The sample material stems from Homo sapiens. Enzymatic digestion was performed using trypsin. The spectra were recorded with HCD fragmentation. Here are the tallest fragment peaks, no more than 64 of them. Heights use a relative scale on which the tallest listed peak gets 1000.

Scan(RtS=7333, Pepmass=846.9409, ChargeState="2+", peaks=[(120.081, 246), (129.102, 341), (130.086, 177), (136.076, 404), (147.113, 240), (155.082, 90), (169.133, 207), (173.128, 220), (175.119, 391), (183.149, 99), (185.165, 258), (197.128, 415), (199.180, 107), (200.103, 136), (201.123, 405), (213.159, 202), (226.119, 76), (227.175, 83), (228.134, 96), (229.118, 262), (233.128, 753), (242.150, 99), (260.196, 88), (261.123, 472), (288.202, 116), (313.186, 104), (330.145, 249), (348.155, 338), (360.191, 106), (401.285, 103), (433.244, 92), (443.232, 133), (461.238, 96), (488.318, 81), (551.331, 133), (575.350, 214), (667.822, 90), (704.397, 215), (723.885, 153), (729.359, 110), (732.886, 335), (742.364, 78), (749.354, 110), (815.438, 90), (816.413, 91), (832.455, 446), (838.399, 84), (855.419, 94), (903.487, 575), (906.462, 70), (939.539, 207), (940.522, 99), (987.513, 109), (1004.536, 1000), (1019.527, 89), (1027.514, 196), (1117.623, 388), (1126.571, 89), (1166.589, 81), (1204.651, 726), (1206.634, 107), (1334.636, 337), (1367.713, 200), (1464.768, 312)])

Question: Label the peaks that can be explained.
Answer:
ion	m/z
y1	175.119
y2	288.202
y3	401.285
y4	488.318
y5	575.350
y6	704.397
y7	832.455
y8	903.487
y9	1004.536
y10	1117.623
y11	1204.651
y12	1367.713
y13	1464.768
y13^2	732.886
b2	229.118
y9-17	987.513
y13-18^2	723.885
a2	201.123
int LI-28	199.180
int AQ	200.103
int LI	227.175
int PY-28	233.128
int PY	261.123
int PYS-18	330.145
int PYS	348.155
int PYSL	461.238
imm. Y	136.076

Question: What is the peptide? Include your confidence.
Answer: VEPYSLTAQQ[Deamidated]SSLIR
Certainty: 98%

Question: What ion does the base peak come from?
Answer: It is y9 at m/z 1004.536: the last 9 residues (TAQQSSLIR), charge 1+.

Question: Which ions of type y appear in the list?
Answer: y1, y2, y3, y4, y5, y6, y7, y8, y9, y10, y11, y12 and y13.